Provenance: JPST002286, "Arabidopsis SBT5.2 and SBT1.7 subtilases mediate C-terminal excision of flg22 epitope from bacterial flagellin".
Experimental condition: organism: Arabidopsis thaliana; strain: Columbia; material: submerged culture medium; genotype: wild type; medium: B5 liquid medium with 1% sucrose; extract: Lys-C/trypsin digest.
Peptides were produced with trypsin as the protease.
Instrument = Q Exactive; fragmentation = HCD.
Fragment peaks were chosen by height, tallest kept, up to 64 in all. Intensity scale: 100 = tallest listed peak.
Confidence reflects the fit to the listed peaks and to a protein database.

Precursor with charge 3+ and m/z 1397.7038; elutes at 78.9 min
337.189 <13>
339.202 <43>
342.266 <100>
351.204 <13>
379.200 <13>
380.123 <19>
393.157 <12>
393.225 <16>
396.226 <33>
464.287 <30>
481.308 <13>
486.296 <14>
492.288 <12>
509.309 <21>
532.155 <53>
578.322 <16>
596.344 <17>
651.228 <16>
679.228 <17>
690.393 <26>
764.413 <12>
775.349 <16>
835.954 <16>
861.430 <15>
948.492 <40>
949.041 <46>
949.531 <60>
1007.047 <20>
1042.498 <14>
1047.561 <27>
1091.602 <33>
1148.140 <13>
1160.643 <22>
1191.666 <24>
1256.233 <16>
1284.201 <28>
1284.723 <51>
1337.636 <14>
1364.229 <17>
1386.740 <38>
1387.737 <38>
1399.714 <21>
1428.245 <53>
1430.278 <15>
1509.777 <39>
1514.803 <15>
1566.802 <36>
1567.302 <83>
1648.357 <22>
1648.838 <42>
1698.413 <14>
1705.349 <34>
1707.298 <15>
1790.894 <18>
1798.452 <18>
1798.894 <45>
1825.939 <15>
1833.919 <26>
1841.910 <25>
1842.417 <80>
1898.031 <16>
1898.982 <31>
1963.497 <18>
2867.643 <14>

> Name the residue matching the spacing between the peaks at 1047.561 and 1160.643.
gap=113.082; residue=leucine or isoleucine (L/I); residue mass=113.084

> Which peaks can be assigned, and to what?
337.19 y6-NH3++ | 339.20 internal PIQ | 379.20 b4-NH3 | 393.23 y3 | 396.23 b4 | 492.29 y4 | 509.31 b5 | 578.32 b6-H2O | 596.34 b6 | 690.39 y6 | 764.41 b7-H2O | 835.95 y15++ | 948.49 y9 | 949.04 y17++ | 1042.50 b9-NH3 | 1047.56 y10 | 1091.60 y20++ | 1148.14 y21++ | 1160.64 y11 | 1191.67 y22++ | 1284.20 y24++ | 1364.23 y25++ | 1386.74 y13 | 1387.74 y13 iso1 | 1428.25 y27++ | 1509.78 y28++ | 1514.80 y14 | 1566.80 y29++ | 1567.30 y29++ iso1 | 1705.35 y31++ | 1790.89 b33-H2O++ | 1841.91 y33++ | 1842.42 y33++ iso1

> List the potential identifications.
GPIQLSWNYNYGAC[Carbamidomethyl]GQSLGLDLLRQPELVGSNPTVAFR (confident)

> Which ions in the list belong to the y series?
y3, y4, y6, y9, y10, y11, y13, y14, y15, y17, y20, y21, y22, y24, y25, y27, y28, y29, y31 and y33.

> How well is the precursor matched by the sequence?
Compared with the calculated m/z (1397.7075), the error amounts to -2.7 ppm.

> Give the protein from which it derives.
Endochitinase At2g43590 (At2g43590, O24658, Arabidopsis thaliana), residues 165 to 202.